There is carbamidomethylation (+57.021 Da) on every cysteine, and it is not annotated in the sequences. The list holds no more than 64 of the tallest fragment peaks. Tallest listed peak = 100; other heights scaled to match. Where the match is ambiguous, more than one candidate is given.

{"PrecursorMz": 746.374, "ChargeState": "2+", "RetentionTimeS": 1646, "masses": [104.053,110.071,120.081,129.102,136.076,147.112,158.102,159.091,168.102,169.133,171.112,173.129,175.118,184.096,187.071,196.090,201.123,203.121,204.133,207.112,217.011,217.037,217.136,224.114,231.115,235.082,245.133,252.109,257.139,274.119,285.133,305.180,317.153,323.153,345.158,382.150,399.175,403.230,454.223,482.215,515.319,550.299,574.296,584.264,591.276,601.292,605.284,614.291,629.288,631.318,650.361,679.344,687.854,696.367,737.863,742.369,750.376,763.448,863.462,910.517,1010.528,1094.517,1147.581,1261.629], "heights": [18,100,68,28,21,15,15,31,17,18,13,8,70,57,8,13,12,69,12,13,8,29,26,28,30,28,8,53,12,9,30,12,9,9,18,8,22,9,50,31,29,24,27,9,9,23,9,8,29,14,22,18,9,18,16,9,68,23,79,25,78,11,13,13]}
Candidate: MVNHFIAEFK(+100.02)R (very high)
Intensity explained: 63%; Cleavages seen: 9 of 10; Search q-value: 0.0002; Species: Mus musculus; Measured neutral mass: 1490.733 Da
Peak identities:
immonium M	104.053
immonium H	110.071
immonium F	120.081
y1+	175.118
a2+	203.121
internal NH-CO	224.114
b2+	231.115
internal NH	252.109
internal HF-CO	257.139
internal HF	285.133
b3+	345.158
internal NHF	399.175
y2+	403.230
a4+	454.223
b4+	482.215
y3+	550.299
y8++	574.296
a5+	601.292
b5+	629.288
y9++	631.318
y4+	679.344
parent-NH3++	737.863
b6+	742.369
y5+	750.376
y6+	863.462
y7+	1010.528
y8+	1147.581
y9+	1261.629

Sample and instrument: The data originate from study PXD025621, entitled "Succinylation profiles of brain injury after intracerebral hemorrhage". The sample was prepared from Mus musculus. Recorded for this sample: strain: C57BL/6; material: brain tissue; treatment: sham (saline injection); time: 3 days after surgery; extract: succinyllysine-enriched peptides. Proteins were cut into peptides with trypsin. The instrument was Q Exactive HF, and the fragmentation method was HCD.